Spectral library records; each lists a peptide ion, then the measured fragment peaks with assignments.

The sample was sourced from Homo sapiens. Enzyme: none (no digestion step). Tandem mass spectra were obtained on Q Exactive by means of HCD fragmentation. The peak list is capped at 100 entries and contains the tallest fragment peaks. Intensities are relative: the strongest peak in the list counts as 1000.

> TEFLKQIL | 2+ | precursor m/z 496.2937
70.066 : 146
71.050 : 12
72.082 : 291
73.066 : 151
74.061 : 220 a1
75.045 : 71
81.070 : 19
84.045 : 70 imm(E-H2O)
84.081 : 92 imm(K-NH3)
86.097 : 1000 imm(L/I)
87.045 : 31
89.060 : 118
97.074 : 24
101.071 : 65 imm(Q)
102.055 : 57 imm(E)
104.071 : 28
113.060 : 42
115.087 : 31
116.563 : 51
118.087 : 83
120.081 : 289 imm(F)
122.081 : 46
123.117 : 48
129.091 : 26
129.102 : 126
131.071 : 93
132.102 : 485 y1
133.086 : 91
136.076 : 44
140.071 : 31
143.094 : 31
147.102 : 212
149.081 : 40
159.092 : 21
166.053 : 12
166.086 : 28
168.066 : 39
171.076 : 22
173.092 : 33
173.128 : 43
177.112 : 22
185.092 : 41
185.117 : 21
187.144 : 25
189.087 : 80
197.128 : 24
198.123 : 23
201.087 : 32
201.124 : 36
202.106 : 49
203.103 : 300 a2
203.127 : 29
215.139 : 58
217.082 : 127
219.113 : 19
219.134 : 131
226.119 : 139
229.118 : 19
231.097 : 290 b2
233.149 : 124
241.082 : 23
245.186 : 54 y2
249.124 : 22
277.119 : 36
284.683 : 27
288.118 : 100
288.202 : 29
295.140 : 24
313.152 : 44
344.183 : 12
378.165 : 28 b3
389.256 : 13 internal-FLK
407.194 : 32
415.184 : 24
426.233 : 41
427.220 : 43
435.189 : 49
444.245 : 116
474.303 : 101
501.341 : 45 y4
516.230 : 25
517.313 : 38 internal-FLKQ
530.261 : 20
548.274 : 38
557.328 : 21
602.411 : 14
603.347 : 52
613.373 : 16
614.422 : 24 y5
627.252 : 20
630.401 : 57
645.273 : 30
648.334 : 37
730.376 : 20 b6-NH3
742.400 : 21
747.408 : 134 b6
761.495 : 62 y6
775.334 : 47
860.499 : 47 b7
861.481 : 21
Conf.: high, 95%

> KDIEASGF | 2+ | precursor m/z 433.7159
70.066 : 210
72.081 : 399
74.061 : 99
84.045 : 76 imm(E-H2O)
84.081 : 372 imm(K-NH3)
86.097 : 1000 imm(L/I)
87.045 : 77
87.056 : 47
89.060 : 161
98.985 : 90
101.071 : 41
102.055 : 97 imm(E)
102.092 : 66
104.071 : 166
110.072 : 88
116.107 : 57
118.086 : 72
120.081 : 632 imm(F)
121.065 : 93
122.081 : 404
123.117 : 87
125.096 : 33
129.102 : 537
132.066 : 38
132.102 : 293
133.086 : 149
134.081 : 32
136.076 : 187
141.066 : 148
143.094 : 236
143.106 : 34
145.061 : 43
155.117 : 35
159.076 : 267
165.091 : 45
166.086 : 638 y1
171.113 : 41
173.093 : 48
174.149 : 193
177.100 : 85
184.133 : 32
186.124 : 79
187.071 : 232
187.108 : 33
189.088 : 46
192.160 : 130
197.129 : 57
200.138 : 33
201.087 : 36
201.124 : 53
202.107 : 38
210.950 : 41
212.091 : 72
217.081 : 44
218.082 : 33
219.134 : 53
223.108 : 322 y2
229.118 : 41
234.178 : 38
240.134 : 52
244.129 : 69 b2
249.098 : 68
284.186 : 33
295.160 : 55
310.139 : 46 y3
312.146 : 39
313.660 : 34 b6-H2O^2+
320.134 : 34
321.737 : 35
334.727 : 227
352.203 : 40
353.218 : 57
357.214 : 37 b3
371.229 : 45
377.252 : 67
385.238 : 36
388.256 : 55
392.217 : 89
392.727 : 61
398.138 : 35
399.235 : 212
415.202 : 37
416.221 : 61
416.309 : 70
420.756 : 93
421.219 : 34
446.665 : 52
485.286 : 60
486.250 : 41
520.290 : 37
529.381 : 60
535.327 : 40
548.281 : 44
557.294 : 49 b5
626.315 : 49 b6-H2O
644.326 : 51 b6
665.396 : 42
679.376 : 104
683.335 : 40 b7-H2O
701.344 : 88 b7
Conf.: very high, 99%

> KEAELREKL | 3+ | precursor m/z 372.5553
84.045 : 69 imm(E-H2O)
84.081 : 459 imm(K-NH3)
85.065 : 15
86.097 : 1000 imm(L/I)
102.055 : 97 imm(E)
104.071 : 53
110.072 : 58
116.071 : 13
118.086 : 79
120.081 : 25
122.081 : 42
124.040 : 15
129.093 : 12
129.102 : 388
130.065 : 14
132.102 : 292 y1
136.075 : 56
141.066 : 73
154.050 : 14
159.077 : 83
159.090 : 13
166.053 : 17
171.077 : 16
173.092 : 46
183.113 : 25
185.092 : 26
187.072 : 71
187.107 : 13
189.087 : 71
197.128 : 15
201.087 : 17
201.124 : 25
213.123 : 14
215.104 : 14
215.139 : 31
217.082 : 30
240.135 : 75 b2-H2O
257.148 : 14
258.145 : 16 b2
260.196 : 29 y2
285.009 : 16
286.008 : 51
286.152 : 50
299.695 : 14
308.655 : 17
322.853 : 26
329.715 : 38 y5^2+
333.188 : 16
333.864 : 31
334.861 : 58
337.148 : 51
344.856 : 34
345.509 : 49
351.544 : 15
355.205 : 17 b6-H2O^2+
356.070 : 139
357.068 : 80
357.219 : 285
360.550 : 26
360.879 : 44
361.202 : 44
364.213 : 30 b6^2+
366.553 : 53 precursor-H2O^3+
366.879 : 211 precursor-NH3^3+
399.234 : 15 internal-ELR
406.722 : 32
414.737 : 101
416.709 : 13
418.740 : 41
420.223 : 35 b7-NH3^2+
428.735 : 165 b7^2+
429.752 : 33 y7^2+
437.249 : 105
437.744 : 115
441.264 : 15
442.227 : 30
443.770 : 40
444.264 : 14
450.741 : 27
455.263 : 13
458.283 : 14
461.218 : 30
464.268 : 14
470.309 : 13
477.257 : 14
484.269 : 68 b8-NH3^2+
488.285 : 51
492.783 : 365 b8^2+
494.279 : 76 y8^2+
498.304 : 15
499.275 : 28
501.788 : 411
507.807 : 26
508.291 : 46
508.786 : 28
527.328 : 28 y4-H2O
616.387 : 60
713.428 : 13
839.441 : 13 b7-NH3
856.443 : 16 b7
Conf.: high, 90%